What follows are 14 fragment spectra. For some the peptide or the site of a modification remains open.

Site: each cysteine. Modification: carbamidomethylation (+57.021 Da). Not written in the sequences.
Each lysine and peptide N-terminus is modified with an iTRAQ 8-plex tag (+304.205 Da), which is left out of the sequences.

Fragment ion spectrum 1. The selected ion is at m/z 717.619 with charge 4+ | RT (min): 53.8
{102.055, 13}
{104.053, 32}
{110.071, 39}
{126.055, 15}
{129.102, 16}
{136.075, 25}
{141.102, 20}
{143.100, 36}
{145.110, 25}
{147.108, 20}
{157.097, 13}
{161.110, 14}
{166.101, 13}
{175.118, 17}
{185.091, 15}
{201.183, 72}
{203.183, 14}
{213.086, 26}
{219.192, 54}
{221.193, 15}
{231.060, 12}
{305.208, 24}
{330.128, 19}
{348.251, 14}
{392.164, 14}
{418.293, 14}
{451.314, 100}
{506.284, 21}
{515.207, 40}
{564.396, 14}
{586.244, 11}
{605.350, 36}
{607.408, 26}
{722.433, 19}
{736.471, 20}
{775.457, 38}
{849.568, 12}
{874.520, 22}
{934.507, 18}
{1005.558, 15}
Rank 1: GGSVIGVMITAS(ph)HNPEPDNGVK - about even, 55%; or GGSVIGVMIT(ph)ASHNPEPDNGVK - less likely, 35%
Positional isomers that this scan does not fully resolve.
Measured neutral mass: 2866.447 Da
Matched peaks for the leading candidate:
{102.055, 13} Imm-E
{104.053, 32} Imm-M
{110.071, 39} Imm-H
{126.055, 15} unassigned
{129.102, 16} unassigned
{136.075, 25} unassigned
{141.102, 20} unassigned
{143.100, 36} unassigned
{145.110, 25} unassigned
{147.108, 20} unassigned
{157.097, 13} unassigned
{161.110, 14} unassigned
{166.101, 13} unassigned
{175.118, 17} unassigned
{185.091, 15} unassigned
{201.183, 72} unassigned
{203.183, 14} unassigned
{213.086, 26} unassigned
{219.192, 54} unassigned
{221.193, 15} unassigned
{231.060, 12} unassigned
{305.208, 24} whole tag
{330.128, 19} unassigned
{348.251, 14} unassigned
{392.164, 14} unassigned
{418.293, 14} unassigned
{451.314, 100} y1
{506.284, 21} b3
{515.207, 40} unassigned
{564.396, 14} unassigned
{586.244, 11} unassigned
{605.350, 36} b4
{607.408, 26} y3
{722.433, 19} unassigned
{736.471, 20} unassigned
{775.457, 38} b6
{849.568, 12} unassigned
{874.520, 22} b7
{934.507, 18} unassigned
{1005.558, 15} b8

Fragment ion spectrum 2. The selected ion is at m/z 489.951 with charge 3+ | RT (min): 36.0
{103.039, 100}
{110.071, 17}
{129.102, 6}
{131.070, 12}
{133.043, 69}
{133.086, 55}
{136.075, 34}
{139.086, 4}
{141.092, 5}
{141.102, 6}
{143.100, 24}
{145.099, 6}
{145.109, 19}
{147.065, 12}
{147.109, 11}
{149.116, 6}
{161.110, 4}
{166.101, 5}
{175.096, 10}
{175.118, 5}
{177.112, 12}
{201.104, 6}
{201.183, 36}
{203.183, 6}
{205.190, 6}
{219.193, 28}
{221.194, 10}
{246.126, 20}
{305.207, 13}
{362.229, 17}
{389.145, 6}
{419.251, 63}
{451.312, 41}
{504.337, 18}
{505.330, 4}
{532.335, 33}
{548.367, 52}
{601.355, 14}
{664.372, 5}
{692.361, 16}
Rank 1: GGICIDPK - almost certain, 99%
Modifications: only the fixed ones
Chemical formula: C50[13C]14H110N16[15N]2O18S
Cleavages seen: 6 of 7
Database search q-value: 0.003
Measured neutral mass: 1466.831 Da
Matched peaks:
{103.039, 100} unassigned
{110.071, 17} unassigned
{129.102, 6} unassigned
{131.070, 12} unassigned
{133.043, 69} Imm-C(cam)
{133.086, 55} unassigned
{136.075, 34} unassigned
{139.086, 4} unassigned
{141.092, 5} unassigned
{141.102, 6} unassigned
{143.100, 24} unassigned
{145.099, 6} unassigned
{145.109, 19} unassigned
{147.065, 12} unassigned
{147.109, 11} unassigned
{149.116, 6} unassigned
{161.110, 4} unassigned
{166.101, 5} unassigned
{175.096, 10} unassigned
{175.118, 5} unassigned
{177.112, 12} unassigned
{201.104, 6} unassigned
{201.183, 36} unassigned
{203.183, 6} unassigned
{205.190, 6} unassigned
{219.193, 28} unassigned
{221.194, 10} unassigned
{246.126, 20} unassigned
{305.207, 13} whole tag
{362.229, 17} b1
{389.145, 6} CID internal
{419.251, 63} b2
{451.312, 41} y1
{504.337, 18} a3
{505.330, 4} unassigned
{532.335, 33} b3
{548.367, 52} y2
{601.355, 14} unassigned
{664.372, 5} a4
{692.361, 16} b4

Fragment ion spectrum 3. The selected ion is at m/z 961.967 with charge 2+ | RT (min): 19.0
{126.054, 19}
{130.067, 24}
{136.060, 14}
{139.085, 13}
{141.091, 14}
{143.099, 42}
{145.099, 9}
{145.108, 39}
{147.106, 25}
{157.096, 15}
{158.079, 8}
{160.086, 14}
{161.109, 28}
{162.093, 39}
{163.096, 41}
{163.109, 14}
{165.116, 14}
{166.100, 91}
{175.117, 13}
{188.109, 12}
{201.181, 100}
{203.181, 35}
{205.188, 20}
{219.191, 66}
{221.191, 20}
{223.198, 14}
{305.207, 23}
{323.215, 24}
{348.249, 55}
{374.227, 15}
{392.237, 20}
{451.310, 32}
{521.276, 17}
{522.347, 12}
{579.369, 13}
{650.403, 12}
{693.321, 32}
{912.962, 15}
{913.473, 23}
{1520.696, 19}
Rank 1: SEGDQS(ph)GVEAGAK - highly likely, 90%
Modifications: phosphorylation on S6
Chemical formula: C62[13C]14H128N21[15N]2O32P
Cleavages seen: 7 of 12
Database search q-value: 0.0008
Measured neutral mass: 1921.919 Da
Matched peaks:
{126.054, 19} unassigned
{130.067, 24} unassigned
{136.060, 14} unassigned
{139.085, 13} unassigned
{141.091, 14} unassigned
{143.099, 42} unassigned
{145.099, 9} unassigned
{145.108, 39} unassigned
{147.106, 25} unassigned
{157.096, 15} unassigned
{158.079, 8} unassigned
{160.086, 14} unassigned
{161.109, 28} unassigned
{162.093, 39} unassigned
{163.096, 41} unassigned
{163.109, 14} unassigned
{165.116, 14} unassigned
{166.100, 91} unassigned
{175.117, 13} unassigned
{188.109, 12} unassigned
{201.181, 100} unassigned
{203.181, 35} unassigned
{205.188, 20} unassigned
{219.191, 66} unassigned
{221.191, 20} unassigned
{223.198, 14} unassigned
{305.207, 23} whole tag
{323.215, 24} unassigned
{348.249, 55} unassigned
{374.227, 15} unassigned
{392.237, 20} b1
{451.310, 32} y1
{521.276, 17} b2
{522.347, 12} y2
{579.369, 13} y3
{650.403, 12} y4
{693.321, 32} b4
{912.962, 15} prec-H3PO4^2+
{913.473, 23} unassigned
{1520.696, 19} unassigned

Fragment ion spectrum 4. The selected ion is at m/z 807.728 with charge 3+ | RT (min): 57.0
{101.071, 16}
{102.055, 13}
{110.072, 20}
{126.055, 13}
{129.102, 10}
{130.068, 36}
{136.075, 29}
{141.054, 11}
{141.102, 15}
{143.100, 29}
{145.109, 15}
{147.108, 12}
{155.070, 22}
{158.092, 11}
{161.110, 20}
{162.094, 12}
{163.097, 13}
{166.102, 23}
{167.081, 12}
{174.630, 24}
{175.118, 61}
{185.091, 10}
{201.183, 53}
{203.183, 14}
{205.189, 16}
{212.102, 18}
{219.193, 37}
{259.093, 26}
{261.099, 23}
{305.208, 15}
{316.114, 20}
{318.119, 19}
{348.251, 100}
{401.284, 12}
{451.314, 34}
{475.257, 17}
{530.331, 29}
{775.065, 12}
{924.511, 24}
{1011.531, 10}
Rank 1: YRNPNFSESPS(ph)LDELLR - more likely than not, 75%; or YRNPNFSES(ph)PSLDELLR - less likely, 15%
Positional isomers that this scan does not fully resolve.
Measured neutral mass: 2420.162 Da
Matched peaks for the leading candidate:
{101.071, 16} unassigned
{102.055, 13} Imm-E
{110.072, 20} unassigned
{126.055, 13} unassigned
{129.102, 10} unassigned
{130.068, 36} unassigned
{136.075, 29} Imm-Y
{141.054, 11} unassigned
{141.102, 15} unassigned
{143.100, 29} unassigned
{145.109, 15} unassigned
{147.108, 12} unassigned
{155.070, 22} unassigned
{158.092, 11} y1-NH3
{161.110, 20} unassigned
{162.094, 12} unassigned
{163.097, 13} unassigned
{166.102, 23} unassigned
{167.081, 12} unassigned
{174.630, 24} unassigned
{175.118, 61} y1
{185.091, 10} unassigned
{201.183, 53} unassigned
{203.183, 14} unassigned
{205.189, 16} unassigned
{212.102, 18} unassigned
{219.193, 37} unassigned
{259.093, 26} unassigned
{261.099, 23} unassigned
{305.208, 15} unassigned
{316.114, 20} unassigned
{318.119, 19} unassigned
{348.251, 100} unassigned
{401.284, 12} y3
{451.314, 34} unassigned
{475.257, 17} b5^2+
{530.331, 29} y4
{775.065, 12} prec-H3PO4^3+
{924.511, 24} y8-H3PO4
{1011.531, 10} y9-H3PO4

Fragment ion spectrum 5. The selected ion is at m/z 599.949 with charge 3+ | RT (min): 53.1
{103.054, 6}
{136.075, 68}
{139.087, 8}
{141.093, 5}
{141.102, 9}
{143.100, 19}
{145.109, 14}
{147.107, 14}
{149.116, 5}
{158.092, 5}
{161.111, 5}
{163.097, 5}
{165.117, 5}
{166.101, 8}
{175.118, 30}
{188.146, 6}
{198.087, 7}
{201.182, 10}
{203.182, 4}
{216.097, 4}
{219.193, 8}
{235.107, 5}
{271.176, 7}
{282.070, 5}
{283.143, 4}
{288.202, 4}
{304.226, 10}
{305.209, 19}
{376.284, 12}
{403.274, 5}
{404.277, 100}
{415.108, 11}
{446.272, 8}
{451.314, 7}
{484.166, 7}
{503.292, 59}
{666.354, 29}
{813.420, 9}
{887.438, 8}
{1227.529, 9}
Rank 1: VPSS(ph)DDFYGSALR - about even, 50%; or VPS(ph)SDDFYGSALR - about even, 45%
Positional isomers that this scan does not fully resolve.
Measured neutral mass: 1796.825 Da
Matched peaks for the leading candidate:
{103.054, 6} unassigned
{136.075, 68} Imm-Y
{139.087, 8} unassigned
{141.093, 5} unassigned
{141.102, 9} unassigned
{143.100, 19} unassigned
{145.109, 14} unassigned
{147.107, 14} unassigned
{149.116, 5} unassigned
{158.092, 5} y1-NH3
{161.111, 5} unassigned
{163.097, 5} unassigned
{165.117, 5} unassigned
{166.101, 8} unassigned
{175.118, 30} y1
{188.146, 6} unassigned
{198.087, 7} GSA-H2O internal
{201.182, 10} unassigned
{203.182, 4} unassigned
{216.097, 4} GSA internal
{219.193, 8} unassigned
{235.107, 5} unassigned
{271.176, 7} y2-NH3
{282.070, 5} unassigned
{283.143, 4} unassigned
{288.202, 4} y2
{304.226, 10} unassigned
{305.209, 19} unassigned
{376.284, 12} a1
{403.274, 5} unassigned
{404.277, 100} b1
{415.108, 11} unassigned
{446.272, 8} y4
{451.314, 7} unassigned
{484.166, 7} unassigned
{503.292, 59} y5
{666.354, 29} y6
{813.420, 9} y7
{887.438, 8} b6-H3PO4
{1227.529, 9} unassigned

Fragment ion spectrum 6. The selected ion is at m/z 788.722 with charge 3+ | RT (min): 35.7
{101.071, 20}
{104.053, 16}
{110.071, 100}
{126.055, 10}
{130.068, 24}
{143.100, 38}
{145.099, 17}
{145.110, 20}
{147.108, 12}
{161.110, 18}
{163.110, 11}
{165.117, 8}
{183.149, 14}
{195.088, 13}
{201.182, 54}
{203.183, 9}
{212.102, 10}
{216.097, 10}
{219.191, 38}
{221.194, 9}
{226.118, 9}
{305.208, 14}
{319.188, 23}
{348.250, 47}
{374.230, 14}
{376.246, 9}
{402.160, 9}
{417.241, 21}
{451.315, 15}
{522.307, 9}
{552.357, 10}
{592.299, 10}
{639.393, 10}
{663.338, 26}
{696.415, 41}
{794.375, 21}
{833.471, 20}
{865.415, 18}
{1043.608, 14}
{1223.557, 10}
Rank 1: S(ph)MSAMAQTEPIHGSTK - more likely than not, 70%; or SMS(ph)AMAQTEPIHGSTK - less likely, 25%
Positional isomers that this scan does not fully resolve.
Measured neutral mass: 2363.144 Da
Matched peaks for the leading candidate:
{101.071, 20} Imm-Q
{104.053, 16} Imm-M
{110.071, 100} Imm-H
{126.055, 10} unassigned
{130.068, 24} unassigned
{143.100, 38} unassigned
{145.099, 17} unassigned
{145.110, 20} unassigned
{147.108, 12} unassigned
{161.110, 18} unassigned
{163.110, 11} unassigned
{165.117, 8} unassigned
{183.149, 14} unassigned
{195.088, 13} HG internal
{201.182, 54} unassigned
{203.183, 9} unassigned
{212.102, 10} unassigned
{216.097, 10} unassigned
{219.191, 38} unassigned
{221.194, 9} unassigned
{226.118, 9} unassigned
{305.208, 14} whole tag
{319.188, 23} unassigned
{348.250, 47} unassigned
{374.230, 14} unassigned
{376.246, 9} unassigned
{402.160, 9} unassigned
{417.241, 21} y5^2+
{451.315, 15} y1
{522.307, 9} y7^2+
{552.357, 10} y2
{592.299, 10} b3-H3PO4
{639.393, 10} y3
{663.338, 26} b4-H3PO4
{696.415, 41} y4
{794.375, 21} b5-H3PO4
{833.471, 20} y5
{865.415, 18} b6-H3PO4
{1043.608, 14} y7
{1223.557, 10} b9-H3PO4

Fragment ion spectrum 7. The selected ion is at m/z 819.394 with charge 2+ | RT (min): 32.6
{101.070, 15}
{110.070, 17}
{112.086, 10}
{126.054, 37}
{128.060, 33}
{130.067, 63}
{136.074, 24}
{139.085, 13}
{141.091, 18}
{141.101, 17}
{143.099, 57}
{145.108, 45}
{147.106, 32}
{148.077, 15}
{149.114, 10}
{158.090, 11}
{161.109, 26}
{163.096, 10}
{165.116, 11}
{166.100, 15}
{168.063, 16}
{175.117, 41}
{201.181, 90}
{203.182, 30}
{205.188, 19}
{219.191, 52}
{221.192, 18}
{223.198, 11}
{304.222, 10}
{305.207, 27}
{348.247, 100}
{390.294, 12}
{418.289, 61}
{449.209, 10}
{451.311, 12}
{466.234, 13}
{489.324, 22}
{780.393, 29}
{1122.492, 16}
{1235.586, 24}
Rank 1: LAS(ph)SDTNVYQR - about even, 45%; or LASS(ph)DTNVYQR - about even, 40%
Positional isomers that this scan does not fully resolve.
Measured neutral mass: 1636.773 Da
Matched peaks for the leading candidate:
{101.070, 15} Imm-Q
{110.070, 17} unassigned
{112.086, 10} Imm-R-NH3
{126.054, 37} unassigned
{128.060, 33} unassigned
{130.067, 63} unassigned
{136.074, 24} Imm-Y
{139.085, 13} unassigned
{141.091, 18} unassigned
{141.101, 17} unassigned
{143.099, 57} unassigned
{145.108, 45} unassigned
{147.106, 32} unassigned
{148.077, 15} unassigned
{149.114, 10} unassigned
{158.090, 11} y1-NH3
{161.109, 26} unassigned
{163.096, 10} unassigned
{165.116, 11} unassigned
{166.100, 15} unassigned
{168.063, 16} unassigned
{175.117, 41} y1
{201.181, 90} unassigned
{203.182, 30} unassigned
{205.188, 19} unassigned
{219.191, 52} unassigned
{221.192, 18} unassigned
{223.198, 11} unassigned
{304.222, 10} unassigned
{305.207, 27} unassigned
{348.247, 100} unassigned
{390.294, 12} a1
{418.289, 61} b1
{449.209, 10} y3-NH3
{451.311, 12} unassigned
{466.234, 13} y3
{489.324, 22} unassigned
{780.393, 29} y6
{1122.492, 16} unassigned
{1235.586, 24} unassigned

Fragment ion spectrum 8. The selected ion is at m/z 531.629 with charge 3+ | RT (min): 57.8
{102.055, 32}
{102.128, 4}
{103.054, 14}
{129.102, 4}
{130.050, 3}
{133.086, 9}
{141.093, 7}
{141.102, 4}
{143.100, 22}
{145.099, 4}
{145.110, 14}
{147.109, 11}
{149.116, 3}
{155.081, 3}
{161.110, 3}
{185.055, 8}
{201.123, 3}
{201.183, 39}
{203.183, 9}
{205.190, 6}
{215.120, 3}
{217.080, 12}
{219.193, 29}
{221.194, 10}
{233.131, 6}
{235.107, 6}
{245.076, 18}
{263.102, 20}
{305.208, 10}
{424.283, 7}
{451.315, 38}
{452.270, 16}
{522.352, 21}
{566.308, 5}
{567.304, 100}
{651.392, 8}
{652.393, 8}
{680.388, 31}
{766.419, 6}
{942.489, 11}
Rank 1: FDLFDEAK - almost certain, 99%
Modifications: only the fixed ones
Chemical formula: C60[13C]14H113N15[15N]2O21
Cleavages seen: 6 of 7
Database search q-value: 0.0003
Measured neutral mass: 1591.865 Da
Matched peaks:
{102.055, 32} Imm-E
{102.128, 4} unassigned
{103.054, 14} unassigned
{129.102, 4} unassigned
{130.050, 3} unassigned
{133.086, 9} unassigned
{141.093, 7} unassigned
{141.102, 4} unassigned
{143.100, 22} unassigned
{145.099, 4} unassigned
{145.110, 14} unassigned
{147.109, 11} unassigned
{149.116, 3} unassigned
{155.081, 3} unassigned
{161.110, 3} unassigned
{185.055, 8} unassigned
{201.123, 3} unassigned
{201.183, 39} unassigned
{203.183, 9} unassigned
{205.190, 6} unassigned
{215.120, 3} unassigned
{217.080, 12} DE-CO internal
{219.193, 29} unassigned
{221.194, 10} unassigned
{233.131, 6} unassigned
{235.107, 6} FD-CO internal
{245.076, 18} DE internal
{263.102, 20} FD internal
{305.208, 10} whole tag
{424.283, 7} a1
{451.315, 38} y1
{452.270, 16} unassigned
{522.352, 21} y2
{566.308, 5} unassigned
{567.304, 100} b2
{651.392, 8} y3
{652.393, 8} a3
{680.388, 31} b3
{766.419, 6} y4
{942.489, 11} b5

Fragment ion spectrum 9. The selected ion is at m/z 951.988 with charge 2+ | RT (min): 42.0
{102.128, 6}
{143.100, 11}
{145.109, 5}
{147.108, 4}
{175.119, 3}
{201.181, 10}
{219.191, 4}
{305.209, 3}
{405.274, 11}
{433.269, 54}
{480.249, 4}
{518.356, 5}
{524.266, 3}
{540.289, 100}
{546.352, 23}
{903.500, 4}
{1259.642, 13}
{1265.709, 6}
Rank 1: QLPLGSGPAGT(ph)PPGNR - more likely than not, 75%; or QLPLGS(ph)GPAGTPPGNR - less likely, 15%
Positional isomers that this scan does not fully resolve.
Measured neutral mass: 1901.961 Da
Matched peaks for the leading candidate:
{102.128, 6} unassigned
{143.100, 11} unassigned
{145.109, 5} unassigned
{147.108, 4} unassigned
{175.119, 3} y1
{201.181, 10} unassigned
{219.191, 4} unassigned
{305.209, 3} unassigned
{405.274, 11} a1
{433.269, 54} b1
{480.249, 4} unassigned
{518.356, 5} a2
{524.266, 3} unassigned
{540.289, 100} y5
{546.352, 23} b2
{903.500, 4} unassigned
{1259.642, 13} y14-H3PO4
{1265.709, 6} b11-H3PO4

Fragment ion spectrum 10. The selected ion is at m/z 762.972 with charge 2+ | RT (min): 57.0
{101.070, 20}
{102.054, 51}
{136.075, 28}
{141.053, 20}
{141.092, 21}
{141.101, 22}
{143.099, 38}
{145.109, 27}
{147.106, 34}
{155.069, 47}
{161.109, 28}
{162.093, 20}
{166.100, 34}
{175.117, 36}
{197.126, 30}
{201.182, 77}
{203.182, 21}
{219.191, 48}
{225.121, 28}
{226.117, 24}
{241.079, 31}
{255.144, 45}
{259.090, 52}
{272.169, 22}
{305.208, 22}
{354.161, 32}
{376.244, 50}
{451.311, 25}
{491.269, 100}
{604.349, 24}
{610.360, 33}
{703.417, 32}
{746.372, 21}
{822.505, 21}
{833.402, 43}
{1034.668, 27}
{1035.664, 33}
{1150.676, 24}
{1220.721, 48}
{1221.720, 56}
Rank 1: ADIVVIPAGLPR - almost certain, 99%
Modifications: only the fixed ones
Chemical formula: C63[13C]7H121N18[15N]O18
Cleavages seen: 7 of 11
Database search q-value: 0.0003
Measured neutral mass: 1523.929 Da
Matched peaks:
{101.070, 20} unassigned
{102.054, 51} unassigned
{136.075, 28} unassigned
{141.053, 20} unassigned
{141.092, 21} unassigned
{141.101, 22} unassigned
{143.099, 38} unassigned
{145.109, 27} unassigned
{147.106, 34} unassigned
{155.069, 47} unassigned
{161.109, 28} unassigned
{162.093, 20} unassigned
{166.100, 34} unassigned
{175.117, 36} y1
{197.126, 30} unassigned
{201.182, 77} unassigned
{203.182, 21} unassigned
{219.191, 48} unassigned
{225.121, 28} unassigned
{226.117, 24} PAG internal
{241.079, 31} unassigned
{255.144, 45} y2-NH3
{259.090, 52} unassigned
{272.169, 22} y2
{305.208, 22} whole tag
{354.161, 32} unassigned
{376.244, 50} b1
{451.311, 25} unassigned
{491.269, 100} b2
{604.349, 24} b3
{610.360, 33} y6
{703.417, 32} b4
{746.372, 21} unassigned
{822.505, 21} y8
{833.402, 43} unassigned
{1034.668, 27} y10
{1035.664, 33} y10 M+1
{1150.676, 24} unassigned
{1220.721, 48} unassigned
{1221.720, 56} unassigned

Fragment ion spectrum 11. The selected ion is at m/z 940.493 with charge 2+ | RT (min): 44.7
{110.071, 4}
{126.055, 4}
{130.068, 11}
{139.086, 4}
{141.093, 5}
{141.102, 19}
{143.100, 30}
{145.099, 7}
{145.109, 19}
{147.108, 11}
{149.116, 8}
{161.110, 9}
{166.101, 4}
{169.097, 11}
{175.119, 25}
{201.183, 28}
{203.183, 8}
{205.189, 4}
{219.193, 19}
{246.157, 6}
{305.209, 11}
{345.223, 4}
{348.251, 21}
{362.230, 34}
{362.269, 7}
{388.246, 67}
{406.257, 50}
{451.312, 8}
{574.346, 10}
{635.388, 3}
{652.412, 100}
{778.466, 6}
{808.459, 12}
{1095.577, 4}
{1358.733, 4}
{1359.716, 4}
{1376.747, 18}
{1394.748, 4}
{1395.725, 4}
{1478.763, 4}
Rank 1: TPAIATDSS(ph)PPLVAR - more likely than not, 75%; or TPAIATDS(ph)SPPLVAR - less likely, 20%
Positional isomers that this scan does not fully resolve.
Measured neutral mass: 1878.971 Da
Matched peaks for the leading candidate:
{110.071, 4} unassigned
{126.055, 4} unassigned
{130.068, 11} unassigned
{139.086, 4} unassigned
{141.093, 5} unassigned
{141.102, 19} unassigned
{143.100, 30} unassigned
{145.099, 7} unassigned
{145.109, 19} unassigned
{147.108, 11} unassigned
{149.116, 8} unassigned
{161.110, 9} unassigned
{166.101, 4} unassigned
{169.097, 11} unassigned
{175.119, 25} y1
{201.183, 28} unassigned
{203.183, 8} unassigned
{205.189, 4} unassigned
{219.193, 19} unassigned
{246.157, 6} y2
{305.209, 11} whole tag
{345.223, 4} y3
{348.251, 21} unassigned
{362.230, 34} unassigned
{362.269, 7} unassigned
{388.246, 67} unassigned
{406.257, 50} b1
{451.312, 8} unassigned
{574.346, 10} b3
{635.388, 3} y6-NH3
{652.412, 100} y6
{778.466, 6} unassigned
{808.459, 12} y8-H3PO4
{1095.577, 4} y11-H3PO4
{1358.733, 4} unassigned
{1359.716, 4} unassigned
{1376.747, 18} y14-H3PO4
{1394.748, 4} unassigned
{1395.725, 4} unassigned
{1478.763, 4} unassigned

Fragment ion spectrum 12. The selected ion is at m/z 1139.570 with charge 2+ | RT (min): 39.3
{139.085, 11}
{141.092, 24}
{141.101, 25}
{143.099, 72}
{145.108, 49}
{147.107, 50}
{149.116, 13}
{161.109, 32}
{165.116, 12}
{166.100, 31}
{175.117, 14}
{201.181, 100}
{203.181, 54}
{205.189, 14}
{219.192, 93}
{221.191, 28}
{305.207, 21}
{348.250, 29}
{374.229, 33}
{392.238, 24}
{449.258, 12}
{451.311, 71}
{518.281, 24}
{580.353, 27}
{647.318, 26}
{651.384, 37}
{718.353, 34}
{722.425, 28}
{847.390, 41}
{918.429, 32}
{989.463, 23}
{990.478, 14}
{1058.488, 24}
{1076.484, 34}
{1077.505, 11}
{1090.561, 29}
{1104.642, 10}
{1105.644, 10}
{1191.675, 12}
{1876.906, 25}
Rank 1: SGS(ph)EAEAASPTALAAEK - highly likely, 95%
Modifications: phosphorylation on S3
Chemical formula: C79[13C]14H157N24[15N]2O37P
Cleavages seen: 8 of 16
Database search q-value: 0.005
Measured neutral mass: 2277.125 Da
Matched peaks:
{139.085, 11} unassigned
{141.092, 24} unassigned
{141.101, 25} unassigned
{143.099, 72} unassigned
{145.108, 49} unassigned
{147.107, 50} unassigned
{149.116, 13} unassigned
{161.109, 32} unassigned
{165.116, 12} unassigned
{166.100, 31} unassigned
{175.117, 14} unassigned
{201.181, 100} unassigned
{203.181, 54} unassigned
{205.189, 14} unassigned
{219.192, 93} unassigned
{221.191, 28} unassigned
{305.207, 21} whole tag
{348.250, 29} unassigned
{374.229, 33} unassigned
{392.238, 24} b1
{449.258, 12} b2
{451.311, 71} y1
{518.281, 24} b3-H3PO4
{580.353, 27} y2
{647.318, 26} b4-H3PO4
{651.384, 37} y3
{718.353, 34} b5-H3PO4
{722.425, 28} y4
{847.390, 41} b6-H3PO4
{918.429, 32} b7-H3PO4
{989.463, 23} b8-H3PO4
{990.478, 14} unassigned
{1058.488, 24} unassigned
{1076.484, 34} unassigned
{1077.505, 11} unassigned
{1090.561, 29} prec-H3PO4^2+
{1104.642, 10} y8
{1105.644, 10} y8 M+1
{1191.675, 12} y9
{1876.906, 25} unassigned

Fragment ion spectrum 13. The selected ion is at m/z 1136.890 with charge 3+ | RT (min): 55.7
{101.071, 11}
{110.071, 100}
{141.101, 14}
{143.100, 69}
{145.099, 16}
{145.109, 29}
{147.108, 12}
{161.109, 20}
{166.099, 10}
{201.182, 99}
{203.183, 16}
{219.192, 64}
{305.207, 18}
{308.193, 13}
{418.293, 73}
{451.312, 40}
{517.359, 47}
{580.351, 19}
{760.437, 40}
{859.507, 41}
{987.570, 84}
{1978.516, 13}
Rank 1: LVNEVQPPLHLES(ph)EEETQDQEEK - about even, 55%; or LVNEVQPPLHLESEEET(ph)QDQEEK - less likely, 35%
Positional isomers that this scan does not fully resolve.
Measured neutral mass: 3407.648 Da
Matched peaks for the leading candidate:
{101.071, 11} Imm-Q
{110.071, 100} Imm-H
{141.101, 14} unassigned
{143.100, 69} unassigned
{145.099, 16} unassigned
{145.109, 29} unassigned
{147.108, 12} unassigned
{161.109, 20} unassigned
{166.099, 10} unassigned
{201.182, 99} unassigned
{203.183, 16} unassigned
{219.192, 64} unassigned
{305.207, 18} whole tag
{308.193, 13} PPL internal
{418.293, 73} b1
{451.312, 40} y1
{517.359, 47} b2
{580.351, 19} y2
{760.437, 40} b4
{859.507, 41} b5
{987.570, 84} b6
{1978.516, 13} unassigned

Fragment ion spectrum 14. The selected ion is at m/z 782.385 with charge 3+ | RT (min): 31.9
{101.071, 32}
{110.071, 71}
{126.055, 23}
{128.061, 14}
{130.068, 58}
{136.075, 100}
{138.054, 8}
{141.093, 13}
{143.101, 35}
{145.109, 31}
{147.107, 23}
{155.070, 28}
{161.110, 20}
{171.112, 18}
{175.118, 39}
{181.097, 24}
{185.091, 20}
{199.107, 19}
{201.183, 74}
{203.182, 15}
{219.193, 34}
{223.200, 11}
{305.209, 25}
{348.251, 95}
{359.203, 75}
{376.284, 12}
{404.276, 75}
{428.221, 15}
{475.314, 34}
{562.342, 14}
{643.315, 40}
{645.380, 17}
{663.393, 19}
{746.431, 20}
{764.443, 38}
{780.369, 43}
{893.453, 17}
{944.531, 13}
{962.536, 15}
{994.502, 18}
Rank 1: VASTTPTYQTLHSQS(ph)PSR - highly likely, 95%
Modifications: phosphorylation on S15
Chemical formula: C90[13C]7H158N28[15N]O36P
Cleavages seen: 8 of 17
Measured neutral mass: 2344.133 Da
Matched peaks:
{101.071, 32} Imm-Q
{110.071, 71} Imm-H
{126.055, 23} unassigned
{128.061, 14} unassigned
{130.068, 58} unassigned
{136.075, 100} Imm-Y
{138.054, 8} unassigned
{141.093, 13} unassigned
{143.101, 35} unassigned
{145.109, 31} unassigned
{147.107, 23} unassigned
{155.070, 28} unassigned
{161.110, 20} unassigned
{171.112, 18} TP-CO internal
{175.118, 39} y1
{181.097, 24} TP-H2O internal
{185.091, 20} PS internal
{199.107, 19} TP internal
{201.183, 74} unassigned
{203.182, 15} unassigned
{219.193, 34} unassigned
{223.200, 11} unassigned
{305.209, 25} whole tag
{348.251, 95} unassigned
{359.203, 75} y3
{376.284, 12} a1
{404.276, 75} b1
{428.221, 15} y4-H3PO4
{475.314, 34} b2
{562.342, 14} b3
{643.315, 40} y6-H3PO4
{645.380, 17} b4-H2O
{663.393, 19} b4
{746.431, 20} b5-H2O
{764.443, 38} b5
{780.369, 43} y7-H3PO4
{893.453, 17} y8-H3PO4
{944.531, 13} b7-H2O
{962.536, 15} b7
{994.502, 18} y9-H3PO4

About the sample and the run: The origin of the sample is Drosophila melanogaster. The study asks how Wolbachia (wMel) infection changes the phosphoproteome of the male reproductive system of Drosophila melanogaster, in relation to spermatogenesis. Male reproductive systems from Wolbachia-infected flies and uninfected (Wolbachia-free) flies were compared in three biological replicates each using iTRAQ labelling and phosphopeptide enrichment. Recorded for this sample: material: male reproductive system (testis, accessory gland, ejaculatory duct, ejaculatory bulb); extract: TiO2 phosphopeptide enrichment; mixed conditions: Wolbachia wMel-infected and uninfected males, 3 replicates each. Enzyme: trypsin. MS/MS on Q Exactive HF, fragmentation by HCD.